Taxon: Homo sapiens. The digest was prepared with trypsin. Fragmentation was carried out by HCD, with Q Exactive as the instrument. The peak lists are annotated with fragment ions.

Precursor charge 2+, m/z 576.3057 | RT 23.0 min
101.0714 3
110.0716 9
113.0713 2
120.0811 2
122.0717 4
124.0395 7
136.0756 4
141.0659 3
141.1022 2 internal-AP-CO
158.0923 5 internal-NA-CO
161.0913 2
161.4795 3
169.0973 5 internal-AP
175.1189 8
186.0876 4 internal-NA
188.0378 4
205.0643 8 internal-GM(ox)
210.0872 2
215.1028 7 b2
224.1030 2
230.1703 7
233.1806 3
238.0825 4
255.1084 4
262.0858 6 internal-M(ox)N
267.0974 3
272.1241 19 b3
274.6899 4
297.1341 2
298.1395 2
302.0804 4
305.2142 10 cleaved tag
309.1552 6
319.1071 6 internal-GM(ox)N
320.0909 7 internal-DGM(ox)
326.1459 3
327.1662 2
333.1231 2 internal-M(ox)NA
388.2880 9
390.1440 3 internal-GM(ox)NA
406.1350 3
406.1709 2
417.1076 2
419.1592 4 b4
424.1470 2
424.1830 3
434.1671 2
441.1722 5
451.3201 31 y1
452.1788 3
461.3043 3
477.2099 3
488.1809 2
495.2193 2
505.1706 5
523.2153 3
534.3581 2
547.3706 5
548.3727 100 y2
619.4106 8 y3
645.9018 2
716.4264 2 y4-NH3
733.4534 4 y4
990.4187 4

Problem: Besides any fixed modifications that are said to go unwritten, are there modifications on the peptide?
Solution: Yes. To report: oxidation on M4 and a TMTpro tag on K8.

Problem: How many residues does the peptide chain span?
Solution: Number of residues: 8.

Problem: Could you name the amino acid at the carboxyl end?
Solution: Lysine (K)

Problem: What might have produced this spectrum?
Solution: VDGM(ox)NAPK(tmtpro)
ID confidence: 0.99

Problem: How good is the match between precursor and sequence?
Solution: Calc. m/z 576.3061, error -0.7 ppm.

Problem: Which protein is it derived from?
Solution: Eukaryotic translation initiation factor 4B (EIF4B, P23588), residues 530 to 537.

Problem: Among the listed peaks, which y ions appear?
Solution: y1, y2, y3 and y4.